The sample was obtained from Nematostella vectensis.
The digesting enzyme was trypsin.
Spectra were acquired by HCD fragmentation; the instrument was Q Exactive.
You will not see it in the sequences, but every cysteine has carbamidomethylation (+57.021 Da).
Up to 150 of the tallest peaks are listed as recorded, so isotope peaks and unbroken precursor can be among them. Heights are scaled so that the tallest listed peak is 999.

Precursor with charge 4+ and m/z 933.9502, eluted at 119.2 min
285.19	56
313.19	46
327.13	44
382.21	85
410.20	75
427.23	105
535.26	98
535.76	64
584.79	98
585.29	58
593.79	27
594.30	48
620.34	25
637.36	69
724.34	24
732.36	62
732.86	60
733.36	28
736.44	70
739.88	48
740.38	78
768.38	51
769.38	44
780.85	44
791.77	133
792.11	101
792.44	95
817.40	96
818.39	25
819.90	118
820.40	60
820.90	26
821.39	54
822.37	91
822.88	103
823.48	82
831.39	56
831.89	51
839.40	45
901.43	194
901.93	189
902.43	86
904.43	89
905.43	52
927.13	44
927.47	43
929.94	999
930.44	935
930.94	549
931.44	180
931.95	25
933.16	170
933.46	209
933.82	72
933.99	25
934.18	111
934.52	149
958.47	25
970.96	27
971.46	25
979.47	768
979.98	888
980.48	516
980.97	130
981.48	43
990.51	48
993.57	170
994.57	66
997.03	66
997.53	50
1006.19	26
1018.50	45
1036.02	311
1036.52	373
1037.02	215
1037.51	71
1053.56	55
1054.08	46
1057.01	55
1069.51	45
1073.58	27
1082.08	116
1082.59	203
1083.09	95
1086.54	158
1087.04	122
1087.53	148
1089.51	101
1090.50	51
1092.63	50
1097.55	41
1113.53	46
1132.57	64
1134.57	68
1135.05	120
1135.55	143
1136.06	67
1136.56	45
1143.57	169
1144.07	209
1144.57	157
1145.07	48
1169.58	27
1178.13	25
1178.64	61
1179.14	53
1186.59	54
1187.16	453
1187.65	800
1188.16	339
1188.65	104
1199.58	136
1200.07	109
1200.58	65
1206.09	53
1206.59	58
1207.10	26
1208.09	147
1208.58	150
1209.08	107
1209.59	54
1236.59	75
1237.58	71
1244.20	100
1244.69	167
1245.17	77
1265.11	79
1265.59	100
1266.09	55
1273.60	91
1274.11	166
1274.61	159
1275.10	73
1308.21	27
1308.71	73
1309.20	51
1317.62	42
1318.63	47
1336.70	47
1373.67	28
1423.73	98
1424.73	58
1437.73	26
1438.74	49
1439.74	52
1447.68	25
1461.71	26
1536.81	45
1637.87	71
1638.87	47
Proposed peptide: TKHE[Carboxy]NSVFTVMENTLVGYCPVTYTTLNERER
Est. probability: 35%
Close rivals: other 65%
Measured neutral mass: 3731.772 Da
Assignments:
y12++: 739.88
y13++ +C: 819.90
y14++ +Y: 901.43
y15++ +G: 929.94
y16++ +V: 979.47
y17++ +L: 1036.02
y18++ +T: 1086.54
y19++ +N: 1143.57
y20++ +E: 1208.09
y21++ +M: 1273.60
y23++ +TV: 1373.67
b10++: 594.30
b11 +M: 1318.63
y10-NH3: 1265.59
y12-NH3: 1461.71
y16-NH3++: 970.96
y19-H2O++: 1134.57
y19-NH3++: 1135.05
y20-NH3++: 1199.58
b7-H2O: 822.37
b14-H2O++: 822.88
y12++ M+1: 740.38
y13++ M+1: 820.40
y13++ M+2: 820.90
y14++ M+1: 901.93
y14++ M+2: 902.43
y15++ M+1: 930.44
y15++ M+2: 930.94
y15++ M+3: 931.44
y16-NH3++ M+1: 971.46
y16++ M+1: 979.98
y16++ M+2: 980.48
y16++ M+3: 980.97
y17++ M+1: 1036.52
y17++ M+2: 1037.02
y17++ M+3: 1037.51
y18++ M+1: 1087.04
y18++ M+2: 1087.53
y19-NH3++ M+1: 1135.55
y19++ M+1: 1144.07
y19++ M+2: 1144.57
y19++ M+3: 1145.07
y20-NH3++ M+1: 1200.07
y20-NH3++ M+2: 1200.58
y20++ M+1: 1208.58
y20++ M+2: 1209.08
y20++ M+3: 1209.59
y21++ M+1: 1274.11
y21++ M+2: 1274.61
y21++ M+3: 1275.10